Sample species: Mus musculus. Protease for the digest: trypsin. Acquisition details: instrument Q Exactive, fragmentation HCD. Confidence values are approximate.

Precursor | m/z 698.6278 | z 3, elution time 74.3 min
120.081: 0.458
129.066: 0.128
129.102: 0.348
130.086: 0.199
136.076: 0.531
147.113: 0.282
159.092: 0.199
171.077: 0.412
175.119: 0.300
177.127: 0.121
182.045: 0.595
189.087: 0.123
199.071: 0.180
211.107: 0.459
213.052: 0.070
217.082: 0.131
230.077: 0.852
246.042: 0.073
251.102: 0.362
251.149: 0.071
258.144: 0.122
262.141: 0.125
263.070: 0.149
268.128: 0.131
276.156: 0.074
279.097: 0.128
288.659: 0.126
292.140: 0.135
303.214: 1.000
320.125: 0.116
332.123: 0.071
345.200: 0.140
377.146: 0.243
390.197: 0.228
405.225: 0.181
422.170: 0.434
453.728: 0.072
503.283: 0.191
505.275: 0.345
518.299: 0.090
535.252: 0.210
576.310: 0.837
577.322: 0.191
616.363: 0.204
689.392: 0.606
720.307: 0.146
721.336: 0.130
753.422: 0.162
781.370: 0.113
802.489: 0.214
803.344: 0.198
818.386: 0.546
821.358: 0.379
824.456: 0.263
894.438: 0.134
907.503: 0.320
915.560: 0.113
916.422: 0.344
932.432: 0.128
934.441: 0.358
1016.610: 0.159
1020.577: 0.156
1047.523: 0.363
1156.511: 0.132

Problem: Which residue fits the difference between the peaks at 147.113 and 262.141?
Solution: Gap 115.028: aspartate (D), residue mass 115.027.

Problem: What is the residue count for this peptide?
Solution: Its length is 17 residues.

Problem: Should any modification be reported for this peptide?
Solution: Yes. Modification(s): oxidation on M2 and carbamidomethylation on C15.

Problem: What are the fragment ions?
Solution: 147.113 (y1 +K); 262.141 (y2 +D); 422.170 (y3 +C(cam)); 535.252 (y4 +I); 268.128 (y4²⁺); 721.336 (y5 +W); 818.386 (y6 +P); 932.432 (y7 +N); 1156.511 (y9 +SH); 916.422 (y15²⁺); 263.070 (b2 +DM(ox)); 129.102 (y1-H2O); 130.086 (y1-NH3); 199.071 (b2-CH4SO); 320.125 (internal DGF); 120.081 (Imm-F); 159.092 (Imm-W)

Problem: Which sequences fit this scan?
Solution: DM(ox)QDGFDISHNPWIC(cam)DK [0.99]